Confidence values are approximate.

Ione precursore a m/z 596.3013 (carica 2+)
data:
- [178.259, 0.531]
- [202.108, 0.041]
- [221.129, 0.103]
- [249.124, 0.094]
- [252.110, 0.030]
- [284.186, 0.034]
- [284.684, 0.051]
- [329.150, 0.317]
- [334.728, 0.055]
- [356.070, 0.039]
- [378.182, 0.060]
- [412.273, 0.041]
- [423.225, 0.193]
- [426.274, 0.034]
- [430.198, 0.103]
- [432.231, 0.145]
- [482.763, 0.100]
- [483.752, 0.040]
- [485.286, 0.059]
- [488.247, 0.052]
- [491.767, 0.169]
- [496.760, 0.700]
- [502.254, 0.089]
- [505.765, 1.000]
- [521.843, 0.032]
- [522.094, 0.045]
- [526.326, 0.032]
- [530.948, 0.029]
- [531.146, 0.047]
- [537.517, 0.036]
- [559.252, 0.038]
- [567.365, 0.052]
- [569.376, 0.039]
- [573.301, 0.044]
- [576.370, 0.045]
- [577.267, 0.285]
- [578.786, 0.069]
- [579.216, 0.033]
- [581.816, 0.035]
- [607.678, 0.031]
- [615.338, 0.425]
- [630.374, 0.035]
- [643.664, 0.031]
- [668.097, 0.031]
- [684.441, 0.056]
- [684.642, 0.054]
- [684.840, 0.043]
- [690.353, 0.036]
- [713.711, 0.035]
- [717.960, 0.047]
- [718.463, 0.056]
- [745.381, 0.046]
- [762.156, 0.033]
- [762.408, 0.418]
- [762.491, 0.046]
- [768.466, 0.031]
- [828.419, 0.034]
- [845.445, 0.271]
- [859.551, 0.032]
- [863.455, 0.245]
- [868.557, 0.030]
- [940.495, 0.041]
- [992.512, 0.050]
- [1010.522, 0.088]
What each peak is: 329.150 y2; 430.198 y3; 577.267 y4; 690.353 y5; 940.495 y7; 252.110 b2; 502.254 b4; 615.338 b5; 762.408 b6; 863.455 b7; 432.231 b7²⁺; 1010.522 b8; 505.765 b8²⁺; 559.252 y4-H2O; 745.381 b6-NH3; 845.445 b7-H2O; 423.225 b7-H2O²⁺; 992.512 b8-H2O; 496.760 b8-H2O²⁺; 221.129 int(FT-CO); 249.124 int(FT)
Peptide call: NHHLLFTFY (confidence 99%)
Modifications: none
Error: +0.6 ppm
Explained intensity: 66%
Precursor neutral mass: 1190.588 Da
Residues the ladder does not order: N1-H2, H3-L4

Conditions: The sample was sourced from Homo sapiens. Sample conditions: material: brain tumor tissue; clinical group: medulloblastoma; extract: HLA class I immunoprecipitation (W6/32). No protease digestion was performed before the peptides were measured. The instrument was Orbitrap Fusion Lumos, and the fragmentation method was CID.